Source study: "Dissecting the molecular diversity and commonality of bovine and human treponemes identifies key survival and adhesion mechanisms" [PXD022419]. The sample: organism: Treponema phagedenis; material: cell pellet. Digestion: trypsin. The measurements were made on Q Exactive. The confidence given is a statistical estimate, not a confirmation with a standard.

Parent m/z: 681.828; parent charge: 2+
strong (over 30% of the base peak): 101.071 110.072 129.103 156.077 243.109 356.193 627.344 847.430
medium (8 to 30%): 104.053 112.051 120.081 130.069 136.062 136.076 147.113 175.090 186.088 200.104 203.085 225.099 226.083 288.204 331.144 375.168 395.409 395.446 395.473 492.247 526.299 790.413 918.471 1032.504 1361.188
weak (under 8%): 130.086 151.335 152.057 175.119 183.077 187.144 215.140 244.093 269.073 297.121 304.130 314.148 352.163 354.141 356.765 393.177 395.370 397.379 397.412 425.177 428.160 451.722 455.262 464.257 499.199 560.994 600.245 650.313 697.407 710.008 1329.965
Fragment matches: y1 (156.08), y2 (243.11), y3 (356.19), y4 (455.26), y5 (526.30), y6 (627.34), y7 (790.41), y8 (847.43), y9 (918.47), y10 (1032.50), b2 (203.09), b3 (331.14), y2-H2O (225.10), b4-NH3 (428.16), b5-NH3 (499.20), a2 (175.09), int. NA (186.09), int. AQ (200.10), int. AQN (314.15), int. AGYT (393.18), imm(Q) (101.07), imm(M) (104.05), imm(H) (110.07), imm(Y) (136.08)
Match: MAQNAGYTAVISH 0.99
Theoretical neutral mass: 1361.6398 Da; Intensity explained: 64%; Precursor neutral mass: 1361.641 Da; Cleavage: one end was not made by the enzyme